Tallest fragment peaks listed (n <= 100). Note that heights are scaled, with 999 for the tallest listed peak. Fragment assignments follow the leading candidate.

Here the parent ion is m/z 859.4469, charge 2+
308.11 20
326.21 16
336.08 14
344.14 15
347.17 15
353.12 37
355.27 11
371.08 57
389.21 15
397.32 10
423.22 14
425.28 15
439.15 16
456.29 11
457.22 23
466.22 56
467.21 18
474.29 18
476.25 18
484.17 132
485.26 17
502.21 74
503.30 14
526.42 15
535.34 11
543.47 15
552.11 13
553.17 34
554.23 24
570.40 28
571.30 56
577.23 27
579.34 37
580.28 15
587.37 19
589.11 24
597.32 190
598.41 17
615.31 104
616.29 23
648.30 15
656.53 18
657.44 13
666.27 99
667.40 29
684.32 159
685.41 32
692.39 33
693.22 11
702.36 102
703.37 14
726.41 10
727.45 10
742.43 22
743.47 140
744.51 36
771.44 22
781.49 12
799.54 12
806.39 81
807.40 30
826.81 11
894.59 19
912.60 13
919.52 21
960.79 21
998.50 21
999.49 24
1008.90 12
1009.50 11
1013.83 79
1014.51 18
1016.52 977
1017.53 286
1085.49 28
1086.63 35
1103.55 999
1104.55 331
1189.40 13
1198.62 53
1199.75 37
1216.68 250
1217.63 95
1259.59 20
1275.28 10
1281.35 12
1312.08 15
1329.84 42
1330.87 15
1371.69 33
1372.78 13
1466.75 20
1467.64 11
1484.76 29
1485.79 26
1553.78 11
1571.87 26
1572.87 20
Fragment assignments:
371.08,b4-18
484.17,b5-18
485.26,b5-18 isotope
502.21,b5
503.30,b5 isotope
577.23,y5
597.32,b6-18
598.41,b6-18 isotope
615.31,b6
616.29,b6 isotope
684.32,b7-18
685.41,b7-18 isotope
692.39,y6
693.22,y6 isotope
702.36,b7
703.37,b7 isotope
806.39,y7
807.40,y7 isotope
919.52,y8
999.49,y9-17
1016.52,y9
1017.53,y9 isotope
1085.49,y10-18
1086.63,y10-17
1103.55,y10
1104.55,y10 isotope
1198.62,y11-18
1199.75,y11-18 isotope
1216.68,y11
1217.63,y11 isotope
1329.84,y12
1330.87,y12 isotope
1371.69,b13
1372.78,b13 isotope
1466.75,b14-18
1484.76,b14
1485.79,b14 isotope
1571.87,b15
1572.87,b15 isotope
Possible peptides: {"SATELLSPINDTELSK": 0.99}
Modifications: none | Molecular formula: C73H124N18O29 | Calculated monoisotopic mass: 1716.8782 Da | Bonds covered: 11 of 15 | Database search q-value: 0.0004 | Protein's organism: Mesomycoplasma hyopneumoniae | Neutral mass: 1716.879 Da | Residues the ladder does not order: S1-E4, T12-E13

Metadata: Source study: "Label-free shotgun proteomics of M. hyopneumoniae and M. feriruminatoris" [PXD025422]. The study's record names Mesomycoplasma hyopneumoniae 232 and Mycoplasma feriruminatoris. Washed cell pellets lysed in urea or SDS (FASP) buffer, reduced, alkylated, digested with Lys-C then trypsin, C18 desalted; nanoLC C18 120 min gradient on LTQ-Orbitrap Velos Pro, positive DDA top-20 CID. The sample: strain: 232; material: cells; medium: Hayflick medium without glucose with 0.5% sodium pyruvate; time: 48 h growth. The proteins underwent trypsin digestion. Which instrument and fragmentation? LTQ Orbitrap Velos and CID. MS2 resolution: low (0.5 m/z tolerance).